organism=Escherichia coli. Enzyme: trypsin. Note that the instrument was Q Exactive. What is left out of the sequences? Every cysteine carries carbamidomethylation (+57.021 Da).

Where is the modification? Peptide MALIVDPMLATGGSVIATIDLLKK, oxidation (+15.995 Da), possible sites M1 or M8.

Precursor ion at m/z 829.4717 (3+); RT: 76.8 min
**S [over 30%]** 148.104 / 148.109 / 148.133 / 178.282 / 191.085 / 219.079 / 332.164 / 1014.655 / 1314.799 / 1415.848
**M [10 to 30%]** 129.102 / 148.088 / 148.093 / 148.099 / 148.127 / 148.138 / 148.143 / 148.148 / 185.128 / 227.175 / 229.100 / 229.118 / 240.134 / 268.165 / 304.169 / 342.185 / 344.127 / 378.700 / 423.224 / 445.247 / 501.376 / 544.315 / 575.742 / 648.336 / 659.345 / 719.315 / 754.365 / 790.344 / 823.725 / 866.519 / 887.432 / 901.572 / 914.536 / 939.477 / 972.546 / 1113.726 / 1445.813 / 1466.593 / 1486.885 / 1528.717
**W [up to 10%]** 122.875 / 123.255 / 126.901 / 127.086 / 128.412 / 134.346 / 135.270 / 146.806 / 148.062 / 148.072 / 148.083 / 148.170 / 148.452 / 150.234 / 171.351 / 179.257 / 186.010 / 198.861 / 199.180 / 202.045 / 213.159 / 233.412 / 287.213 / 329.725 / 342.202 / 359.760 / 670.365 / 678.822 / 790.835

The fragment evidence, b2 at 219.079, b3 at 332.164 and y18²⁺ at 914.536, agrees with M1 but not with M8. The modification sits at M1, so the peptide is M(+15.99)ALIVDPMLATGGSVIATIDLLKK.

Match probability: 0.99
Identified fragments: [(501.376, "y4"), (901.572, "y8"), (1014.655, "y9"), (1113.726, "y10"), (1314.799, "y13"), (1415.848, "y14"), (1486.885, "y15"), (914.536, "y18²⁺"), (219.079, "b2"), (332.164, "b3"), (445.247, "b4"), (544.315, "b5"), (659.345, "b6"), (887.432, "b8"), (129.102, "y1-H2O"), (268.165, "b3-CH4SO"), (191.085, "a2"), (304.169, "a3"), (342.185, "internal PML"), (342.202, "internal IDL"), (344.127, "internal DPM")]